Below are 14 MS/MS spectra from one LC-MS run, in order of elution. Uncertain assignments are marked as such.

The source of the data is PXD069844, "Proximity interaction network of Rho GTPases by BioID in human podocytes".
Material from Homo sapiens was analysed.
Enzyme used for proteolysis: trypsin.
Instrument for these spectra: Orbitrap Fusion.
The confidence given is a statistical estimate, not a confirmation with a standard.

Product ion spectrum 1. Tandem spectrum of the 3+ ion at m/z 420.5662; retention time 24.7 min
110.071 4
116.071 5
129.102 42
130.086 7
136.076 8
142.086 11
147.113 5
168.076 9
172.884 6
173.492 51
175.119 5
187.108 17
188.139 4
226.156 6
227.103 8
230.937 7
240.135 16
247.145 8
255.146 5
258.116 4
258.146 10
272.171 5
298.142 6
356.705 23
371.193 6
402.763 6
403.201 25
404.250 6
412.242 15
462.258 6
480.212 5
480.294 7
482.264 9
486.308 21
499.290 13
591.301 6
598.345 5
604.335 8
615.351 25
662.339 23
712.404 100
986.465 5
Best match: KQEIVAEK(+58.01)EK (0.75); anything else (0.25)
Assignments:
  129.102 y1-H2O
  130.086 y1-NH3
  147.113 y1
  240.135 b2-NH3
  258.146 y2-H2O
  462.258 y3
  482.264 b4-NH3
  499.290 b4
  591.301 y4
  662.339 y5

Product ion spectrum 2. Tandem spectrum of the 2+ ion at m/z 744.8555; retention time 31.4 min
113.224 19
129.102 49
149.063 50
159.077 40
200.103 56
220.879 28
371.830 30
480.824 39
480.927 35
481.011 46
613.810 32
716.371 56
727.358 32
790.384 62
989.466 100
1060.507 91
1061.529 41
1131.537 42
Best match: SAAQAAAQTNS(+27.99)NAAGK (0.30); SAAQAAAQT(+27.99)NSNAAGK (0.10); anything else (0.60)
Assignments, assuming the first:
  129.102 y1-H2O
  159.077 b2
  200.103 int. AAG
  989.466 y10
  1060.507 y11
  1131.537 y12

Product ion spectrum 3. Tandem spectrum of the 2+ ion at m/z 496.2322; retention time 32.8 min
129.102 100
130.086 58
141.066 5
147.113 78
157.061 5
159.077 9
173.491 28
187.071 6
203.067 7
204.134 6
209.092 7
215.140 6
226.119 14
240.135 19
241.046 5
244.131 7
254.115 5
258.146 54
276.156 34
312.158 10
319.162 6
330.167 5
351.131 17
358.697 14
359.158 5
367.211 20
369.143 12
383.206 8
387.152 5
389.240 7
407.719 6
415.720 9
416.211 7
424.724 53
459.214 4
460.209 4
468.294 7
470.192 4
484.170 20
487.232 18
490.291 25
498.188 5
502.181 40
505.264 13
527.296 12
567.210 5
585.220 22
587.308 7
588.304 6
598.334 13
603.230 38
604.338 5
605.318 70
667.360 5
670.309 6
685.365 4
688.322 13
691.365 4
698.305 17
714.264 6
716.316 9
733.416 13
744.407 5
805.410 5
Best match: (+27.99)-DDKDTIEK (0.90)
Share of listed intensity explained: 76%; Bonds covered: 7 of 7; Order taken from the database: none
Assignments:
  129.102 y1-H2O
  130.086 y1-NH3
  147.113 y1
  215.140 int. TI
  241.046 b2-H2O
  244.131 int. DK
  258.146 y2-H2O
  276.156 y2
  312.158 int. DTI-H2O
  330.167 int. DTI
  358.697 y6-NH3 2+
  359.158 a3
  367.211 y6 2+
  369.143 b3-H2O
  387.152 b3
  389.240 y3
  415.720 y7-H2O 2+
  416.211 y7-NH3 2+
  424.724 y7 2+
  459.214 int. DTIE
  460.209 int. DKDT
  484.170 b4-H2O
  487.232 prec-H2O 2+
  490.291 y4
  502.181 b4
  585.220 b5-H2O
  587.308 y5-H2O
  603.230 b5
  605.318 y5
  688.322 a6
  698.305 b6-H2O
  716.316 b6
  733.416 y6

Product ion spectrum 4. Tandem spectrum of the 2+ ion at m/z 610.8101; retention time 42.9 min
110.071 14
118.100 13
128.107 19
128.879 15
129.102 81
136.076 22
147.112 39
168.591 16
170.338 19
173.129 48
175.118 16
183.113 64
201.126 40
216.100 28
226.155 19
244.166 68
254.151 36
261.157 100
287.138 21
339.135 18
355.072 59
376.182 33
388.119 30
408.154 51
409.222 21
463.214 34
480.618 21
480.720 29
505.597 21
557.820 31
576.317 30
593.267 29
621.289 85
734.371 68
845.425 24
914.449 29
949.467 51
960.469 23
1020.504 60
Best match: VTASQLSASN(+0.98)NK (0.90); VTASQLSASNN(+0.98)K (0.10)
Share of listed intensity explained: 63%; Bonds covered: 8 of 11; Order taken from the database: V1-T2, S4-Q5, S7-A8
Assignments, assuming the first:
  129.102 y1-H2O
  147.112 y1
  173.129 a2
  183.113 b2-H2O
  201.126 b2
  216.100 int. SQ
  244.166 a3
  254.151 b3-H2O
  261.157 y2
  287.138 int. ASQ
  376.182 y3
  463.214 y4
  621.289 y6
  734.371 y7
  845.425 b9
  949.467 y9
  960.469 b10
  1020.504 y10

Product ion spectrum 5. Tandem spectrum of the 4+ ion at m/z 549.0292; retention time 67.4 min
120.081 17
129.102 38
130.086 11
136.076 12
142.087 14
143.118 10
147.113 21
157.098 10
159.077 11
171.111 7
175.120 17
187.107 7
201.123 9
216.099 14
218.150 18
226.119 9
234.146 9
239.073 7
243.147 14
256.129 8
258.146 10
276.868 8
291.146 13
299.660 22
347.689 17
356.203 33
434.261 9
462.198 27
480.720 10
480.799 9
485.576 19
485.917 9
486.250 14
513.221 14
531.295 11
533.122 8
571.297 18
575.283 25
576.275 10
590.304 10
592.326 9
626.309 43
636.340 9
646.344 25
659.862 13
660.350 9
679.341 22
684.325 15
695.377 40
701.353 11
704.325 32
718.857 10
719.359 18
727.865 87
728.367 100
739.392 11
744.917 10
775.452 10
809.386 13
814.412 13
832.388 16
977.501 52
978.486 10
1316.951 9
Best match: FNHNLLPSETAHK(+58.01)PDLSSK (0.70); anything else (0.30)
Assignments:
  120.081 imm F
  129.102 y1-H2O
  130.086 y1-NH3
  147.113 y1
  234.146 y2
  434.261 y4
  485.576 y13 3+
  513.221 b4
  571.297 y10 2+
  626.309 b5
  646.344 y6
  679.341 y12 2+
  718.857 y13-H2O 2+
  719.359 y13-NH3 2+
  727.865 y13 2+
  728.367 y13 2+ isotope
  739.392 b6
  814.412 b14-NH3 2+

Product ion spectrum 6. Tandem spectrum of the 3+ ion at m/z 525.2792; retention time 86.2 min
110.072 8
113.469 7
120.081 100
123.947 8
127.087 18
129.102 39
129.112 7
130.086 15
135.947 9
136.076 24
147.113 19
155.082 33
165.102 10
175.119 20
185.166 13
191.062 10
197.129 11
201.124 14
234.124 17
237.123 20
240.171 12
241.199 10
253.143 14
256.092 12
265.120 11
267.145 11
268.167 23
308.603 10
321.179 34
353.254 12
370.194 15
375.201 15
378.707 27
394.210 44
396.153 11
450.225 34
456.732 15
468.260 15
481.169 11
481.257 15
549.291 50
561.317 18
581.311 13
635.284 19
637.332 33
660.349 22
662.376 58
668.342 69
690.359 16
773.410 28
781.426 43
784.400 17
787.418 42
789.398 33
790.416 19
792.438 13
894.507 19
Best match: K(+58.01)HEALFQLVESSK (0.55); anything else (0.45)
Assignments:
  110.072 imm H
  120.081 imm F
  129.102 y1-H2O
  130.086 y1-NH3
  147.113 y1
  321.179 y3
  450.225 y4
  456.732 b7 2+
  549.291 y5
  561.317 y10 2+
  637.332 b5
  662.376 y6
  773.410 y7-NH3
  784.400 b6
  787.418 prec 2+

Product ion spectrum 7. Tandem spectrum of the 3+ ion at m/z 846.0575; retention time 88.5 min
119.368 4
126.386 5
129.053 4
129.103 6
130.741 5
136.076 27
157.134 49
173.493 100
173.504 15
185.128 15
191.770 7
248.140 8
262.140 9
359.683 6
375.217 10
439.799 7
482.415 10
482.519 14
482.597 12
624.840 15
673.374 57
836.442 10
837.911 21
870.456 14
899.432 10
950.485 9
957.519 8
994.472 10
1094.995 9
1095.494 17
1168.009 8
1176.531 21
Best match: AIYN(+0.98)SGQDHVQNEENYAQVLDK (0.45); AIYNSGQDHVQN(+0.98)EENYAQVLDK (0.30); AIYNSGQDHVQNEEN(+0.98)YAQVLDK (0.05); AIYNSGQDHVQ(+0.98)NEENYAQVLDK (0.05); anything else (0.15)
Assignments, assuming the first:
  129.103 y1-H2O
  136.076 imm Y
  157.134 a2
  185.128 b2
  262.140 y2
  375.217 y3
  836.442 y7
  950.485 y8
  1094.995 y19 2+
  1095.494 y19 2+ isotope
  1168.009 y20-NH3 2+
  1176.531 y20 2+

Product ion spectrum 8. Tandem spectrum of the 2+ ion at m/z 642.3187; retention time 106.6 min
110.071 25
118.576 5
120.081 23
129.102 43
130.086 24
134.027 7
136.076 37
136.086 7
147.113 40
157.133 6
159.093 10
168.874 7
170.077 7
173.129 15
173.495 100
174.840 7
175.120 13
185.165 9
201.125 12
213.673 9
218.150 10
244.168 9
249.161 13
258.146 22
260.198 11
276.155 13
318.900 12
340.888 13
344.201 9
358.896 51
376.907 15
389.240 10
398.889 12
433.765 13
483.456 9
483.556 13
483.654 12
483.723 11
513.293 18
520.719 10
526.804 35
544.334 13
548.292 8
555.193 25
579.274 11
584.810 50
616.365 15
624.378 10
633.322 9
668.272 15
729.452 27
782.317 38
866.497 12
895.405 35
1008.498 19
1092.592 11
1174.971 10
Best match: (+27.99)-VC(+58.01)EHLNLLEK (0.85); anything else (0.15)
Share of listed intensity explained: 37%; Bonds covered: 7 of 9; Order taken from the database: V1-E3
Assignments:
  110.071 imm H
  129.102 y1-H2O
  130.086 y1-NH3
  147.113 y1
  258.146 y2-H2O
  276.155 y2
  389.240 y3
  433.765 y7 2+
  555.193 b4
  616.365 y5
  633.322 prec-H2O 2+
  668.272 b5
  729.452 y6
  782.317 b6
  866.497 y7
  895.405 b7
  1008.498 b8

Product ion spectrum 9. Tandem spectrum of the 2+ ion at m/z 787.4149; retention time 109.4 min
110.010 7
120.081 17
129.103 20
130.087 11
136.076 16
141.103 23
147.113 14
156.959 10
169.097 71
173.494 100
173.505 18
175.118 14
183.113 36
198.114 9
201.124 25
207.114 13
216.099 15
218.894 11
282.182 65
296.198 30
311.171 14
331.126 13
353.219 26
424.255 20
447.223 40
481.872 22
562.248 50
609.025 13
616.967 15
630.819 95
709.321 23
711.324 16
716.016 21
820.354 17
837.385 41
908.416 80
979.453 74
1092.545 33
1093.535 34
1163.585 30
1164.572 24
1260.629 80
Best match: VTIPALAAQFN(+0.98)GNEK (0.99)
Share of listed intensity explained: 71%; Bonds covered: 11 of 14; Order taken from the database: V1-T2, G12-E14
Assignments:
  120.081 imm F
  129.103 y1-H2O
  130.087 y1-NH3
  141.103 int. PA-CO
  147.113 y1
  169.097 int. PA
  183.113 b2-H2O
  201.124 b2
  282.182 int. IPA
  296.198 b3-H2O
  353.219 int. PALA
  424.255 int. PALAA
  447.223 y4
  562.248 y5
  630.819 y12 2+
  709.321 y6
  820.354 y7-NH3
  837.385 y7
  908.416 y8
  979.453 y9
  1092.545 y10
  1163.585 y11
  1260.629 y12

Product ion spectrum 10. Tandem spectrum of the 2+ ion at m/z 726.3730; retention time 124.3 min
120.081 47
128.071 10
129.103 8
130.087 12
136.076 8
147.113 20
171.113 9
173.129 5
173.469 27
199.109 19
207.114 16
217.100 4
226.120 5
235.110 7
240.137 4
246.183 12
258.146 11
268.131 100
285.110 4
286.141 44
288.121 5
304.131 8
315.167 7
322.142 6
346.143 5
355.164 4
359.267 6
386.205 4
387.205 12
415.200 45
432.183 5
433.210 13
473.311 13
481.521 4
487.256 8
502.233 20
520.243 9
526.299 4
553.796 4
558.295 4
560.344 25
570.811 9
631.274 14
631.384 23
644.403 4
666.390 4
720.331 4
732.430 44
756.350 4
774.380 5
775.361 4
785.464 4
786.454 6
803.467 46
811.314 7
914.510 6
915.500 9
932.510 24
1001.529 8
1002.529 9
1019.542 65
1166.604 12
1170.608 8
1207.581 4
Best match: (+27.99)-GLSFSEATASNLVK (0.90)
Share of listed intensity explained: 80%; Bonds covered: 12 of 13; Order taken from the database: G1-L2
Assignments:
  120.081 imm F
  129.103 y1-H2O
  130.087 y1-NH3
  147.113 y1
  171.113 a2
  199.109 b2
  207.114 int. SF-CO
  217.100 int. SF-H2O
  235.110 int. SF
  246.183 y2
  258.146 a3
  268.131 b3-H2O
  286.141 b3
  288.121 int. SEA
  304.131 int. SFS-H2O
  315.167 int. SNL
  322.142 int. SFS
  359.267 y3
  386.205 int. ASNL
  415.200 b4-H2O
  433.210 b4
  473.311 y4
  502.233 b5-H2O
  520.243 b5
  560.344 y5
  631.274 b6-H2O
  631.384 y6
  720.331 b7
  732.430 y7
  803.467 y8
  932.510 y9
  1001.529 y10-H2O
  1002.529 y10-H2O isotope
  1019.542 y10
  1166.604 y11

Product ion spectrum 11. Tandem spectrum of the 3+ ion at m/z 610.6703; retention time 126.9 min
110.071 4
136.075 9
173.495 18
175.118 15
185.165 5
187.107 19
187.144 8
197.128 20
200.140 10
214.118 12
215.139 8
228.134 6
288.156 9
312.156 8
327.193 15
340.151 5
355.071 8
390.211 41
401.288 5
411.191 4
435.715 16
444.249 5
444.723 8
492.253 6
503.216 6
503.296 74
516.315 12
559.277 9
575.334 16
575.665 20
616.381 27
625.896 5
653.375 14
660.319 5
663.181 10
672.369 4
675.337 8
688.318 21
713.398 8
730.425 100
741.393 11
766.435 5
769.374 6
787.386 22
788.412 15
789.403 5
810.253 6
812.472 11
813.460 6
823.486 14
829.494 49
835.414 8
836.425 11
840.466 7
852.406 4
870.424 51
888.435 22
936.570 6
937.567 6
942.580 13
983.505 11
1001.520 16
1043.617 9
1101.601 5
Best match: TK(+58.01)GVDEVTIVNILTNR (0.75); anything else (0.25)
Assignments:
  175.118 y1
  187.144 int. TI-CO
  197.128 int. TI-H2O
  200.140 int. NI-CO
  214.118 int. VN
  215.139 int. TI
  228.134 int. NI
  288.156 b2
  390.211 y3
  435.715 b8-H2O 2+
  444.249 b4
  444.723 b8 2+
  492.253 b9-H2O 2+
  503.296 y4
  559.277 b5
  616.381 y5
  660.319 a6
  688.318 b6
  713.398 y6-NH3
  730.425 y6
  769.374 b7-H2O
  787.386 b7
  812.472 y7-NH3
  829.494 y7
  870.424 b8-H2O
  888.435 b8
  942.580 y8
  983.505 b9-H2O
  1001.520 b9
  1043.617 y9

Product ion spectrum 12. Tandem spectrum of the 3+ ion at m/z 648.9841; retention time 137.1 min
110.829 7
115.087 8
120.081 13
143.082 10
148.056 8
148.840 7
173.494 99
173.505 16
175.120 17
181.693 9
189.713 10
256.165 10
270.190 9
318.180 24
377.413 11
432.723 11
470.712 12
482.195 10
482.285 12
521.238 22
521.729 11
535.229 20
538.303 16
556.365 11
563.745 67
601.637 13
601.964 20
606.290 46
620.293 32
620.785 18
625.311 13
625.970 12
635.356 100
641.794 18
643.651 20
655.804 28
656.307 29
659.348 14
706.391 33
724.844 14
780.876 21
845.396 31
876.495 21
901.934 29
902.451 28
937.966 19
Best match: AALELFEQEGLAPYLSR with a calcium ion in place of two protons (+37.947 Da) (unlocalised) (0.90)
Assignments:
  115.087 a2
  120.081 imm F
  143.082 b2
  175.120 y1
  256.165 b3
  318.180 y5 2+
  538.303 y4
  625.311 y16 3+
  635.356 y5
  641.794 y11-H2O 2+
  706.391 y6
  780.876 y13 2+
  845.396 y14 2+
  876.495 y8
  901.934 y15 2+
  902.451 b8

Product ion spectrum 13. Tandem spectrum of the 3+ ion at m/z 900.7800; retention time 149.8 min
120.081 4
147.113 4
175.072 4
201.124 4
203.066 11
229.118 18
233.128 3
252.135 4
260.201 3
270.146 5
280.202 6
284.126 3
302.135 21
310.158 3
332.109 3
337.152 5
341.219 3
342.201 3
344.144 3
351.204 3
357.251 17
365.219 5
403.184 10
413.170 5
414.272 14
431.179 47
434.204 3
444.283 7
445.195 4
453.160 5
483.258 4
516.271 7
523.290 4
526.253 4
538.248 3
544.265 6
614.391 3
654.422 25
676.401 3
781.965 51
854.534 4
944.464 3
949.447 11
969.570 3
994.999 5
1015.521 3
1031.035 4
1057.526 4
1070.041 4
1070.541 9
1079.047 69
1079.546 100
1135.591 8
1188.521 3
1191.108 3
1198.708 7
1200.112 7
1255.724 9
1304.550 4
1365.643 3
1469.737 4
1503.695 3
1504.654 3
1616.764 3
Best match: SDVEIPATVTAFSFEDDTVPLSPLK with a sodium ion in place of a proton (+21.982 Da); the site is not settled (0.90)
Assignments:
  120.081 imm F
  147.113 y1
  175.072 a2
  201.124 int. TV
  203.066 b2
  229.118 int. VE
  252.135 int. PAT-H2O
  260.201 y2
  270.146 int. PAT
  284.126 b3-H2O
  302.135 b3
  332.109 int. DDT
  357.251 y3
  403.184 a4
  413.170 b4-H2O
  431.179 b4
  444.283 y4
  516.271 a5
  526.253 b5-H2O
  544.265 b5
  654.422 y6
  854.534 y8
  944.464 y17 2+
  969.570 y9
  994.999 y18 2+
  1070.041 y20-H2O 2+
  1070.541 y20-NH3 2+
  1079.047 y20 2+
  1079.546 y20 2+ isotope
  1135.591 y21 2+
  1191.108 y22-H2O 2+
  1200.112 y22 2+
  1365.643 y12-NH3
  1469.737 y13
  1616.764 b15

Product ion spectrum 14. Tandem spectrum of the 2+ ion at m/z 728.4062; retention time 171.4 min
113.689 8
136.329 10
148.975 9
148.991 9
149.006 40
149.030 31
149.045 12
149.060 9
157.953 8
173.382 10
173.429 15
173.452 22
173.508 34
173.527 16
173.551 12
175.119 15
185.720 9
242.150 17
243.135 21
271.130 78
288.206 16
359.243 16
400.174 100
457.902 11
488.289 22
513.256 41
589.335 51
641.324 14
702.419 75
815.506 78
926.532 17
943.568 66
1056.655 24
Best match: (+27.99)-ELELQILTEAIR (0.90)
Share of listed intensity explained: 71%; Bonds covered: 10 of 11; Order taken from the database: E1-L2
Assignments:
  175.119 y1
  242.150 int. LQ
  243.135 a2
  271.130 b2
  288.206 y2
  359.243 y3
  400.174 b3
  488.289 y4
  513.256 b4
  589.335 y5
  641.324 b5
  702.419 y6
  815.506 y7
  926.532 y8-NH3
  943.568 y8
  1056.655 y9